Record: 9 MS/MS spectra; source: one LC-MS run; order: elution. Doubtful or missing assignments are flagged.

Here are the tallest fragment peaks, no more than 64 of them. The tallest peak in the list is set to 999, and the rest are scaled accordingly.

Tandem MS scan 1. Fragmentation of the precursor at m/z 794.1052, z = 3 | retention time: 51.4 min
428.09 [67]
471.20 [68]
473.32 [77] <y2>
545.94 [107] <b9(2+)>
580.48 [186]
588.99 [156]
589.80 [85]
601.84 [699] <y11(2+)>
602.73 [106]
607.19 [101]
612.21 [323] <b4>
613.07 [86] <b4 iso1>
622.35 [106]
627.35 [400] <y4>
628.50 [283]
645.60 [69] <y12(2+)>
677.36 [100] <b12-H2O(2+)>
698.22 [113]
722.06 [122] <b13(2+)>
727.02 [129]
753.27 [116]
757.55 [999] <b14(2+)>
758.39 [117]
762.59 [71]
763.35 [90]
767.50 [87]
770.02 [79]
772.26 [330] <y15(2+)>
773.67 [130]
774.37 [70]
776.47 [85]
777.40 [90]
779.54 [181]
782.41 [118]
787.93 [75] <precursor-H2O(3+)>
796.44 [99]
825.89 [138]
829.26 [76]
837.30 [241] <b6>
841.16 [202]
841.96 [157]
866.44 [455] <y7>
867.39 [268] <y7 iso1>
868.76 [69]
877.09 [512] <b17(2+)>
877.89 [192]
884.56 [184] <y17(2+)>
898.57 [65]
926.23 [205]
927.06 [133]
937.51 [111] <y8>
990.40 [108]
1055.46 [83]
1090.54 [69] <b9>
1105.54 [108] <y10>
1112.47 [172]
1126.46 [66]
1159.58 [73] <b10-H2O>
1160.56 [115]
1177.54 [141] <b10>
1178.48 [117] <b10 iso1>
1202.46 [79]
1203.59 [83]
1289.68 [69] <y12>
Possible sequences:
1) [+229.1629]-GSTHPQPGVSPPAAPAAPGPK[+229.1629] picked at isotope +1, high, 85%
2) other, very low, 15%
Calculated mass: 2378.3112 Da
Intensity explained: 55%
Organism: Homo sapiens
Precursor neutral mass: 2379.294 Da (M+1 peak)

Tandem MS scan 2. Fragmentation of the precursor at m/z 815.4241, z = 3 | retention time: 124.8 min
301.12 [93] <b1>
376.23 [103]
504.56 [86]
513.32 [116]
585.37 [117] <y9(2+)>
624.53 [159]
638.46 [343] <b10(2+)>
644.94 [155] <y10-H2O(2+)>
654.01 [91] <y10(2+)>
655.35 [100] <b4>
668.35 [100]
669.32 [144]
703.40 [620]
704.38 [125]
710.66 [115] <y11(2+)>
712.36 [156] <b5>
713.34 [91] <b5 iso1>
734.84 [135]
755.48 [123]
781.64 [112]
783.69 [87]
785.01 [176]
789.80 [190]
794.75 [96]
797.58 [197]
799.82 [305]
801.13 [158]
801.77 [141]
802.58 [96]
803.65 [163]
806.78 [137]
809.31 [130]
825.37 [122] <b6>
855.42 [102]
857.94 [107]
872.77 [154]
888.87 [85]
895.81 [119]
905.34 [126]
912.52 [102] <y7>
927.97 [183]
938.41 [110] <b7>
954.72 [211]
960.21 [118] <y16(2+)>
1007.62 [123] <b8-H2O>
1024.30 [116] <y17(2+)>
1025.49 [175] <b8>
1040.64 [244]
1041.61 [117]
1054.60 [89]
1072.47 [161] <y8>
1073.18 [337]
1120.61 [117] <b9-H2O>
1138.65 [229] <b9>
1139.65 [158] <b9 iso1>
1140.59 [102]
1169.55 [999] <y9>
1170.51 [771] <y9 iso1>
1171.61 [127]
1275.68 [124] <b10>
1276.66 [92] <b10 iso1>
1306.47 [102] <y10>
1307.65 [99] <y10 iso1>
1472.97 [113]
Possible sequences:
1) [+229.1629]-APQQ[+0.9840]GLLSLHPC[+57.0215]LYSTLC[+57.0215]R, moderate, 75%
2) [+229.1629]-APQ[+0.9840]QGLLSLHPC[+57.0215]LYSTLC[+57.0215]R, very low, 25%
The fragments leave the site open.
Organism: Homo sapiens
Precursor neutral mass: 2443.250 Da

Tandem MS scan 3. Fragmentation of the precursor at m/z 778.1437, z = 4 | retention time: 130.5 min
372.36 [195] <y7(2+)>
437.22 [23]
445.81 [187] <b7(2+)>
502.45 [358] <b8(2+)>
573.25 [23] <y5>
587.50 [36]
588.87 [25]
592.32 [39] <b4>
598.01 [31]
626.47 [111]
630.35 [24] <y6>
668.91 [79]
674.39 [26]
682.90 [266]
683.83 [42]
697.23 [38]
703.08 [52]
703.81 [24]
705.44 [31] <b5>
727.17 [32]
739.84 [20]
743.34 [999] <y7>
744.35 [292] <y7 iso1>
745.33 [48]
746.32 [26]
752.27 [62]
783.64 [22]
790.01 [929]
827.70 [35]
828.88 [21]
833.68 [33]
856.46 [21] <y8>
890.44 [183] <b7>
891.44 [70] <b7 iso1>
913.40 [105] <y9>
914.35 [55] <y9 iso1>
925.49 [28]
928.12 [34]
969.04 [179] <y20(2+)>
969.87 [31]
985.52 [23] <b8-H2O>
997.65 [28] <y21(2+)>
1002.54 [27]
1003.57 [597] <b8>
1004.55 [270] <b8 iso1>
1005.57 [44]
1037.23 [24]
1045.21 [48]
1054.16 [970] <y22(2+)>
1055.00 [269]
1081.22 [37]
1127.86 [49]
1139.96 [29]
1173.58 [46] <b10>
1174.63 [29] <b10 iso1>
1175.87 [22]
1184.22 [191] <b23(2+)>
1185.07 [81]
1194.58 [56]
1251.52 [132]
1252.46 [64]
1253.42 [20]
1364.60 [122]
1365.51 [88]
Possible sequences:
1) [+229.1629]-GFTGLQGLP[+15.9949]GP[+15.9949]P[+15.9949]GPNGEQGSAGIP[+15.9949]GPFGPR, very low, 20%
2) [+229.1629]-GFTGLQGLP[+15.9949]GPP[+15.9949]GP[+15.9949]NGEQGSAGIP[+15.9949]GPFGPR, very low, 20%
3) other, low, 60%
The fragments leave the site open.
Precursor neutral mass: 3108.546 Da

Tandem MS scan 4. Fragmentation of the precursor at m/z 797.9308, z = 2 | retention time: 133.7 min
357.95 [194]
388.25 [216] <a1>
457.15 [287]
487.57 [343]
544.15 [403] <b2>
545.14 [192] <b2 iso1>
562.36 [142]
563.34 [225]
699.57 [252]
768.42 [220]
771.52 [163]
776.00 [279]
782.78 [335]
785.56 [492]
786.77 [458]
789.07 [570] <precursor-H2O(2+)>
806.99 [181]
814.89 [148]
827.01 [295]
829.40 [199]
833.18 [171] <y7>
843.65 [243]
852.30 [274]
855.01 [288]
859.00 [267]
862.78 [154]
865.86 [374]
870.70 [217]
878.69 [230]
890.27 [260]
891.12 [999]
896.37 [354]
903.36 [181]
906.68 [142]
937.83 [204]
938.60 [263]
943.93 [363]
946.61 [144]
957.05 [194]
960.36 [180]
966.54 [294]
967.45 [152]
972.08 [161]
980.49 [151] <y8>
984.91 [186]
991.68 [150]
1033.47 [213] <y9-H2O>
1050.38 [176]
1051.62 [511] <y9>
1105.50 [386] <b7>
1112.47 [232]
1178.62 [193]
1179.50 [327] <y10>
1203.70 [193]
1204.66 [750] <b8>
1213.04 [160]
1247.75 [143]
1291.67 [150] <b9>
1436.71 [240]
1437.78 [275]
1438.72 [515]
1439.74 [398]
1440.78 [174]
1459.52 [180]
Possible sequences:
1) [+229.1629]-WQAFQ[+0.9840]TLVSER, moderate, 75%
2) other, very low, 25%
Precursor neutral mass: 1593.847 Da

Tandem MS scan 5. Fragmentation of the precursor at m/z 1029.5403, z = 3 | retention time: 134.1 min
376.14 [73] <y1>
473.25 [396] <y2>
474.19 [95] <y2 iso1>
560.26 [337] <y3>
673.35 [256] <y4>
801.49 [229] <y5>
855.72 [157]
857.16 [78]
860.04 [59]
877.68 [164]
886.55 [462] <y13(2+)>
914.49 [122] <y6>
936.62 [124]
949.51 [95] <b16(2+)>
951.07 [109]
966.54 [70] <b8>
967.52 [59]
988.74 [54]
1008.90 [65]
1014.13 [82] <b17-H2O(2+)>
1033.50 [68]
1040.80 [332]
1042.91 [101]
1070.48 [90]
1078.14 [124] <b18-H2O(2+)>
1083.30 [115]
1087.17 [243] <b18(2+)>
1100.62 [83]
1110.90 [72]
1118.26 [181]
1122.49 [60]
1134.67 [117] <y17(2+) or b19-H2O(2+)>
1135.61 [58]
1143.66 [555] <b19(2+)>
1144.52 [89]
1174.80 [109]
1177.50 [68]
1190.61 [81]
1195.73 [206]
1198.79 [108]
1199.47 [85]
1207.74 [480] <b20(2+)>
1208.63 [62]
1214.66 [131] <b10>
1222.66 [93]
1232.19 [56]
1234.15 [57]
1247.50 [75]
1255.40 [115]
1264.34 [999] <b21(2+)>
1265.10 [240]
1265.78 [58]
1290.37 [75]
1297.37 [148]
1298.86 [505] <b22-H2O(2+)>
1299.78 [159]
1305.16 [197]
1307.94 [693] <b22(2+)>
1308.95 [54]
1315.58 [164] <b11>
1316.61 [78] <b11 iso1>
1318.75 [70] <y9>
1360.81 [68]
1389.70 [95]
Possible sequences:
1) FNHLGHIFTFTPQNNEFQLQLSPK[+229.1629], very high, 99%
Calculated mass: 3085.5977 Da
Intensity explained: 60%
Organism: Homo sapiens
Precursor neutral mass: 3085.599 Da

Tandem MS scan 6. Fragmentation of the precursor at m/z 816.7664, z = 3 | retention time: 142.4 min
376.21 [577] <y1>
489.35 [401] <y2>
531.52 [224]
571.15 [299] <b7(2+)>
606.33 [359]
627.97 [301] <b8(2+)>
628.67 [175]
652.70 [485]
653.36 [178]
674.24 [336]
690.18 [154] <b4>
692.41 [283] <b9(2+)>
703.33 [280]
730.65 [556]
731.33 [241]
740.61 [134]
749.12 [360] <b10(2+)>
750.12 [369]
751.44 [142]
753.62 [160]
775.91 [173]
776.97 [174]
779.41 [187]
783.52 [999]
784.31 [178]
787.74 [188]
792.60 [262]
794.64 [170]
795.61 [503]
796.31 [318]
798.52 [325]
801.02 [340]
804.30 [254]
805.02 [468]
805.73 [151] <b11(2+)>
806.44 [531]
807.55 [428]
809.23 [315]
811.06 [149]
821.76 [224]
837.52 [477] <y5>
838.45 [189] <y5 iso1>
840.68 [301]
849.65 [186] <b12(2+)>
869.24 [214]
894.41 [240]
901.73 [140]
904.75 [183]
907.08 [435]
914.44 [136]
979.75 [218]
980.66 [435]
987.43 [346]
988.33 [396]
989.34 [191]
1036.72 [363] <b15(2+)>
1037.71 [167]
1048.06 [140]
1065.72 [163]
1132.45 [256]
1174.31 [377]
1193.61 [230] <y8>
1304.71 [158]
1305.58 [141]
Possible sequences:
1) [+229.1629]-SMQNWHQLENLSNFIK[+229.1629] picked at isotope +1, low, 45%
2) [+229.1629]-SMQNWHQLENLSN[+0.9840]FIK[+229.1629], very low, 20%
3) [+229.1629]-SMQNWHQLEN[+0.9840]LSNFIK[+229.1629], very low, 20%
4) other, very low, 15%
Organism: Homo sapiens
Precursor neutral mass: 2447.277 Da (M+1 peak)

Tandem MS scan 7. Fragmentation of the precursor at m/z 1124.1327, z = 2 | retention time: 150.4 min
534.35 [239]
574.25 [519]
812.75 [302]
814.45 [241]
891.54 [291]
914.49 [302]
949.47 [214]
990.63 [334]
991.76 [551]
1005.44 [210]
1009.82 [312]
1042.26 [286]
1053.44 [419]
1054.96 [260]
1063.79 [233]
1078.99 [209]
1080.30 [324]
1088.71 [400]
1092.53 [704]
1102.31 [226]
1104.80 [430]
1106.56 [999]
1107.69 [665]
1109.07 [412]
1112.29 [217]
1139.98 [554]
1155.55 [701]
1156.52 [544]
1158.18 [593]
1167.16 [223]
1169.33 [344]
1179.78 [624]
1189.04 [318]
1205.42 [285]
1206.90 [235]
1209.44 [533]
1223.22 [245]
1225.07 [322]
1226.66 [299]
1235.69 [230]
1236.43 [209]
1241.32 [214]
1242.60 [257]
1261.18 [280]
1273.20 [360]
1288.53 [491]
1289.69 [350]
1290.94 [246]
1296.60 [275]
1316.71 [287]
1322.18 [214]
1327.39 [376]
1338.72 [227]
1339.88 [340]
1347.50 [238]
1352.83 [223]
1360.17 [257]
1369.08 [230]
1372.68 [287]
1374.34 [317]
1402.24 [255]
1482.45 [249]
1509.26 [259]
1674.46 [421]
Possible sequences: not identified
Precursor neutral mass: 2246.251 Da

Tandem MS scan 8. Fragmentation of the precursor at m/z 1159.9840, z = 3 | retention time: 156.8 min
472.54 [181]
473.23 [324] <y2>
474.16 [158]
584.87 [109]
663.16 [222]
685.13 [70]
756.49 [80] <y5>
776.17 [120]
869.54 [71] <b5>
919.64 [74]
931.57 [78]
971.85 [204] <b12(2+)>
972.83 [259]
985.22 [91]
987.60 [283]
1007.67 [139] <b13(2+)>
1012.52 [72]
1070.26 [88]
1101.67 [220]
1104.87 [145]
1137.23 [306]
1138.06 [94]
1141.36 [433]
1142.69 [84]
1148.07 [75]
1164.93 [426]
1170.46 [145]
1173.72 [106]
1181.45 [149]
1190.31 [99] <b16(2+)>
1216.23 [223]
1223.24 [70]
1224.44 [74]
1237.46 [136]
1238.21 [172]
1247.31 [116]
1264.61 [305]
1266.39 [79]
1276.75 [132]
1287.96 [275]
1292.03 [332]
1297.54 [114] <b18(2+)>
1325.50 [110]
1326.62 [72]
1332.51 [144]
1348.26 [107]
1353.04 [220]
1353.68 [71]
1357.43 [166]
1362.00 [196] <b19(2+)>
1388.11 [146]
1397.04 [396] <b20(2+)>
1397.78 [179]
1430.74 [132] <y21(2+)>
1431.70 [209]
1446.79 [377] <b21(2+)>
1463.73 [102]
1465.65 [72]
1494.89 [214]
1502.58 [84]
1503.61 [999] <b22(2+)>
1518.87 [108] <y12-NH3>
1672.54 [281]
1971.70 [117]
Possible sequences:
1) [+229.1629]-IQFHNVK[+229.1629]PEYLDAYN[+0.9840]SLTEAVLPK[+229.1629], low, 50%
2) [+229.1629]-IQFHNVK[+229.1629]PEYLDAYNSLTEAVLPK[+229.1629] picked at isotope +1, very low, 25%
3) other, very low, 25%
Precursor neutral mass: 3476.930 Da

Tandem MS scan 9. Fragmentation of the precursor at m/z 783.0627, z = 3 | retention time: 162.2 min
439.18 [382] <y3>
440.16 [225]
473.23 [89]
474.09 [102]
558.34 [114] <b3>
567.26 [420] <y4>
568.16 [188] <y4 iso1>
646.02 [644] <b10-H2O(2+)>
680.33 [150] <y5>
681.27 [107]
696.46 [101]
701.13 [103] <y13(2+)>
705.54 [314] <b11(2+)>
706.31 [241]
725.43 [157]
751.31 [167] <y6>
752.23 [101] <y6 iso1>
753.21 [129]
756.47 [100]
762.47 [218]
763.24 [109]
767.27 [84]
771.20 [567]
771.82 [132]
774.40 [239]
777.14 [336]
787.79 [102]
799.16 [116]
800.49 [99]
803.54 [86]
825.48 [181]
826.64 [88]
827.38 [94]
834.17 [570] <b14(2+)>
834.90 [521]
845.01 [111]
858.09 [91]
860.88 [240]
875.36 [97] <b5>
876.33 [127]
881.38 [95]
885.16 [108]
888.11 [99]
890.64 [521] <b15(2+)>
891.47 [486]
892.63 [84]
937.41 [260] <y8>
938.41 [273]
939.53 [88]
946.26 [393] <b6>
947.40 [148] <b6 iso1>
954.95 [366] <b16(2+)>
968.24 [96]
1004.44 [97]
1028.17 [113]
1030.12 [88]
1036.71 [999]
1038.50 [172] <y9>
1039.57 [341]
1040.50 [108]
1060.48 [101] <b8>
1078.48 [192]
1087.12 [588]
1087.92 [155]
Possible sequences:
1) [+229.1629]-SLQWMAGGTFTGEALQYTR picked at isotope +1, low, 50%
2) [+229.1629]-SLQ[+0.9840]WMAGGTFTGEALQYTR, very low, 25%
3) [+229.1629]-SLQWMAGGTFTGEALQ[+0.9840]YTR, very low, 5%
4) other, very low, 20%
Precursor neutral mass: 2346.166 Da (M+1 peak)

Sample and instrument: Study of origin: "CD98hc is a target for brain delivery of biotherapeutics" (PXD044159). Sample organism: Homo sapiens. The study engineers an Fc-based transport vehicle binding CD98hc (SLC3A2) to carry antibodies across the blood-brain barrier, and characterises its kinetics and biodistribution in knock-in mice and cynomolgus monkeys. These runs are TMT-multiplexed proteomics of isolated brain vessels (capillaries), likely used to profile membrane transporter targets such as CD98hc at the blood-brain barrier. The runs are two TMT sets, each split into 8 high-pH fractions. Enzyme used for proteolysis: trypsin. Note that the data were acquired on Orbitrap Fusion with CID fragmentation. Fragment tolerance: 0.5 m/z.